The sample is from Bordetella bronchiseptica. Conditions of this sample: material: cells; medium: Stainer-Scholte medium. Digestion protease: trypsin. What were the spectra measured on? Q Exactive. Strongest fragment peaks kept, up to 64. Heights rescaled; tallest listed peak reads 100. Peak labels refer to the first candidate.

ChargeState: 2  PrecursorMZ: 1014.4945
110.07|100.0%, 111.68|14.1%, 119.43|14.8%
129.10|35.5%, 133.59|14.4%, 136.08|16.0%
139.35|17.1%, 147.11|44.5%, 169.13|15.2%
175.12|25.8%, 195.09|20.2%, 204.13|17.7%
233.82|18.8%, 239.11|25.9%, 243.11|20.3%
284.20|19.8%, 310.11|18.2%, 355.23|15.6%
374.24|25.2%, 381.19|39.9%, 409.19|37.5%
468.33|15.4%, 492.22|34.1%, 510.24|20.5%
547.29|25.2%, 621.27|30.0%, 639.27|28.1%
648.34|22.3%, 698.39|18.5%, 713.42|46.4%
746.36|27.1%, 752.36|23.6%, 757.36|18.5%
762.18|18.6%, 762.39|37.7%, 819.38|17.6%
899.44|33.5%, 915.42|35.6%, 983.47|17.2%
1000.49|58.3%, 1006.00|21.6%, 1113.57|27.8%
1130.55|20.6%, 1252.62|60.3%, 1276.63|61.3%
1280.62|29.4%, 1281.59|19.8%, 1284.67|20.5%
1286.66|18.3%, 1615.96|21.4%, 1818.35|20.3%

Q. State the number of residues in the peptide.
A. The peptide is 17 residues long.

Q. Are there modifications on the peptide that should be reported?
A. Yes. Mods: deamidation on N2.

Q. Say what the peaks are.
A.
* 110.07 = immonium H
* 129.10 = y1-18
* 136.08 = immonium Y
* 147.11 = y1
* 195.09 = internal GH
* 239.11 = internal HT
* 243.11 = internal NQ
* 310.11 = internal N[Deamidated]GH
* 381.19 = a4
* 409.19 = b4
* 492.22 = b5-18
* 510.24 = b5
* 621.27 = b6-18
* 639.27 = b6
* 648.34 = y5
* 752.36 = b7
* 762.39 = y6
* 899.44 = y7
* 915.42 = b8
* 983.47 = y8-17
* 1000.49 = y8
* 1006.00 = p-17(2+)
* 1113.57 = y9
* 1276.63 = y10

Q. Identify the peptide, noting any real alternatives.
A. VN[Deamidated]GHTEIYITHNQMLEK
Posterior probability: 95%

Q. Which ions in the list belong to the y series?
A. y1, y5, y6, y7, y8, y9 and y10.

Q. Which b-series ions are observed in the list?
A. b4, b5, b6, b7 and b8.

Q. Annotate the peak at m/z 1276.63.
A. What appears at m/z 1276.63 is y10, namely the last 10 residues (YITHNQMLEK), charge 1+.

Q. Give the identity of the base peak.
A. The identity of the m/z 110.07 peak is immonium H: the immonium ion of histidine.